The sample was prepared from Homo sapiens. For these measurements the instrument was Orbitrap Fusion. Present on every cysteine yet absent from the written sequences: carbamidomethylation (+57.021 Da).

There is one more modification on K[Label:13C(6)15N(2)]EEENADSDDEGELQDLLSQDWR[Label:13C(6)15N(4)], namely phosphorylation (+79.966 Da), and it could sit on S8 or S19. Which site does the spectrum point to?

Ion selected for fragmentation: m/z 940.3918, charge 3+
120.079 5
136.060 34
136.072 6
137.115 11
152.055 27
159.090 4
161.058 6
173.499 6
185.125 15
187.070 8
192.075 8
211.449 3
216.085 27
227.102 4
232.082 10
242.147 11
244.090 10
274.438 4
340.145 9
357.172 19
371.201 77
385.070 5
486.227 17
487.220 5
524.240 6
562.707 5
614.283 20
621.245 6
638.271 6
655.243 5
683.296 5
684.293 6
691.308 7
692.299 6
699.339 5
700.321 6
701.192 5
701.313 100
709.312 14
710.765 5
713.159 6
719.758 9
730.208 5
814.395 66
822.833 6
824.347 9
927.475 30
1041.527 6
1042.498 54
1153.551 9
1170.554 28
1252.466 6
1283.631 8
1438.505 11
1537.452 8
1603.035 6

Site = S8; peptide = K[Label:13C(6)15N(2)]EEENADS[Phospho]DDEGELQDLLSQDWR[Label:13C(6)15N(4)]. For y5 at 701.313, y6 at 814.395 and y7 at 927.475, S8 gives a match and placement on S19 gives none.

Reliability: near certain
Labelled peaks:
| m/z | ion |
|---|---|
| 159.090 | imm. W |
| 185.125 | y1 |
| 187.070 | int AD |
| 242.147 | int LQ |
| 244.090 | int EN |
| 357.172 | int LQD |
| 371.201 | y2 |
| 486.227 | y3 |
| 524.240 | b4 |
| 614.283 | y4 |
| 621.245 | b5-NH3 |
| 638.271 | b5 |
| 655.243 | b12-H3PO4^2+ |
| 683.296 | y5-H2O |
| 684.293 | y5-NH3 |
| 691.308 | b6-H2O |
| 692.299 | b6-NH3 |
| 701.313 | y5 |
| 709.312 | b6 |
| 719.758 | b13-H3PO4^2+ |
| 814.395 | y6 |
| 824.347 | b7 |
| 927.475 | y7 |
| 1042.498 | y8 |
| 1153.551 | y9-NH3 |
| 1170.554 | y9 |
| 1252.466 | b11-H3PO4 |
| 1283.631 | y10 |
| 1438.505 | b13-H3PO4 |